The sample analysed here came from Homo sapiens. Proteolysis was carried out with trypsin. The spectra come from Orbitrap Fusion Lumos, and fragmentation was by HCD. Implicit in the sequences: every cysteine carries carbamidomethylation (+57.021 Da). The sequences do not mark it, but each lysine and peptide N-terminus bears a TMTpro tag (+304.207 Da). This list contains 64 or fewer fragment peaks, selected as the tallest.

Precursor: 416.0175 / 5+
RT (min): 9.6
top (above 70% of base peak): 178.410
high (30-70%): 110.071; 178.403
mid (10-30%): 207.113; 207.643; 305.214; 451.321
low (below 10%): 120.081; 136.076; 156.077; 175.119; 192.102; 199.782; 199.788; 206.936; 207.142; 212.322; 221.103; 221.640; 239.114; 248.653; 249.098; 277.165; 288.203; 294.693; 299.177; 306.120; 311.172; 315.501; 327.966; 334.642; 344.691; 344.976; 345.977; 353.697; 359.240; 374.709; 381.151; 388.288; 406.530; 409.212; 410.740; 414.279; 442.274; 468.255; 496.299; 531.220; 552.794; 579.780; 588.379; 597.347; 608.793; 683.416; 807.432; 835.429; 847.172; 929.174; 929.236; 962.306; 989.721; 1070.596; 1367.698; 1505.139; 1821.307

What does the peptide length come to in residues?
Residues: 12.

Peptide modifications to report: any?
The answer is no.

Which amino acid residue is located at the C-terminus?
K = lysine.

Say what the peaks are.
imm(H) 110.071
imm(Y) 136.076
b1(2+) 221.640
y2(2+) 294.693
tag ion 305.214
b3-18(2+) 344.691
b3(2+) 353.697
y3(2+) 374.709
internal HADG 381.151
b4-18(2+) 409.212
a1 414.279
b1 442.274
y1 451.321
internal YTEH 531.220
y7(2+) 552.794
b7(2+) 579.780
y2 588.379
a4 807.432
b4 835.429

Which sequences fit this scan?
HYTEHADGLCHK [0.99]

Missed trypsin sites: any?
None were missed.

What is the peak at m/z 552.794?
Ion: y7(2+). m/z: 552.794. Corresponds to the last 7 residues (ADGLCHK), charge 2+.

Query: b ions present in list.
b1, b3, b4 and b7.